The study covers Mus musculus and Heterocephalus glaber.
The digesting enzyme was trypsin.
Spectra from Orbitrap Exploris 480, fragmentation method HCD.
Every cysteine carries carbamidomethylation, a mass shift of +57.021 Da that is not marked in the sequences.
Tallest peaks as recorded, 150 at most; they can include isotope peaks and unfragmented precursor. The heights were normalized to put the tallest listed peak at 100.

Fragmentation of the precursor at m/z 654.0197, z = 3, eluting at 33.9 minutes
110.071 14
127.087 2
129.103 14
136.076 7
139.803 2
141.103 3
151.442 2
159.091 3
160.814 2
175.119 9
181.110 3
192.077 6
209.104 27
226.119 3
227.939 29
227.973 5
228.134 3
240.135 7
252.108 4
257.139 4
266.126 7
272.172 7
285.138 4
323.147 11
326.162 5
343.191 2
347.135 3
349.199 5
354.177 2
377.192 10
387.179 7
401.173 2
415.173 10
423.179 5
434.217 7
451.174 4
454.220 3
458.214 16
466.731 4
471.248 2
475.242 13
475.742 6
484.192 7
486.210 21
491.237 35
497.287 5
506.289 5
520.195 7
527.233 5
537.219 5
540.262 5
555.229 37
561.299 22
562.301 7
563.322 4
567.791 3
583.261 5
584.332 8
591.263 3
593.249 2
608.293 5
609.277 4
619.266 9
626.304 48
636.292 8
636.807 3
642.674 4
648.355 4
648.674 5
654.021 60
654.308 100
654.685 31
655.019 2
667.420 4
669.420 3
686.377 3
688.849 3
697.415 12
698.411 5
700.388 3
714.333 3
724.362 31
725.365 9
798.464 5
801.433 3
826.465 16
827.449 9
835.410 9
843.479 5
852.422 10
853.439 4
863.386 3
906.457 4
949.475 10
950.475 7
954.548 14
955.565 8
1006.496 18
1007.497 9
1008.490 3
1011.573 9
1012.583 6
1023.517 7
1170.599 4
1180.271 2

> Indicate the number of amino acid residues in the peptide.
Residues: 16.

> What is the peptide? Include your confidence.
WRQLIEKGPQYGSLER
ID confidence: 0.99

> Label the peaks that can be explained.
immonium Y	136.076
immonium W	159.091
y1	175.119
b2-NH3	326.162
b2	343.191
b3-NH3	454.220
y8-NH3^2+	466.731
b3	471.248
y8^2+	475.242
y8^2+ 13C	475.742
b8-H2O^2+	497.287
b8^2+	506.289
y5	561.299
y5 13C	562.301
b4	584.332
precursor^3+	654.021
a5	669.420
b5	697.415
y6	724.362
y6 13C	725.365
a6	798.464
b6	826.465
y7	852.422
y8	949.475
y8 13C	950.475
b7	954.548
y9	1006.496
y9 13C	1007.497
b8	1011.573
b8 13C	1012.583

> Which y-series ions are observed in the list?
y1, y5, y6, y7, y8 and y9.